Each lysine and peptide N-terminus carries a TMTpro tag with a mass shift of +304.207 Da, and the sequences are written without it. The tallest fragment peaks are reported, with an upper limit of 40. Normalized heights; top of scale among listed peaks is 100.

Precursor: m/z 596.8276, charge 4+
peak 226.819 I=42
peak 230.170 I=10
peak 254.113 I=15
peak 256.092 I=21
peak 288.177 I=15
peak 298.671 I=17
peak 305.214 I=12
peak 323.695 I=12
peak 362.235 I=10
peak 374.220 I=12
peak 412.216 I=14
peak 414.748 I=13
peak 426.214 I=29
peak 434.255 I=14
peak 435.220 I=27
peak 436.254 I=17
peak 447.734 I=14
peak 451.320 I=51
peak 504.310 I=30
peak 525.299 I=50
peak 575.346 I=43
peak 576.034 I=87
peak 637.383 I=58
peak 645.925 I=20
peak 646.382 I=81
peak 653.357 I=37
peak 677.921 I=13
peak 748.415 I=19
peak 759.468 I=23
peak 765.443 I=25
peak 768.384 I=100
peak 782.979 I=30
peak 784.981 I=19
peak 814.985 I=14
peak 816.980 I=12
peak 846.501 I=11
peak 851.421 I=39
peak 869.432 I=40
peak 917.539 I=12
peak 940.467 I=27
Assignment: QAAALSAQSSETAVQGEK
Est. probability: 99%
Mods: only the fixed ones
Chemical formula: C88[13C]14H172N24[15N]4O36
Precursor error: -1.1 ppm
Intensity explained: 33%
Backbone bonds with an ion: 9 of 17
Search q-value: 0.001
Taxon: Bdellovibrio bacteriovorus
Order not fixed by the main ion series: Q1-A2, Q8-V14, G16-E17
Matched peaks: 305.214 whole tag | 374.220 y(4)-H2O++ | 451.320 y(1) | 504.310 b(2) | 575.346 b(3) | 637.383 y(3) | 646.382 b(4) | 748.415 y(4)-NH3 | 759.468 b(5) | 765.443 y(4) | 846.501 b(6) | 917.539 b(7)

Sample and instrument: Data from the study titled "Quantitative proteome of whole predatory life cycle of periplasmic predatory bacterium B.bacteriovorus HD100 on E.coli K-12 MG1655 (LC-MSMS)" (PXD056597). In terms of species, the sample is from Bdellovibrio bacteriovorus HD100. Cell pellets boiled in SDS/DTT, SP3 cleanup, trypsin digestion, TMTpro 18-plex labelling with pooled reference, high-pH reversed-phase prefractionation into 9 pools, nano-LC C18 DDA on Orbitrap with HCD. Recorded for this sample: strain: HD100 and K-12 MG1655; material: cell pellet; genotype: wild type; medium: Ca/HEPES buffer. The digestion used trypsin. Instrument used: Orbitrap Fusion Lumos.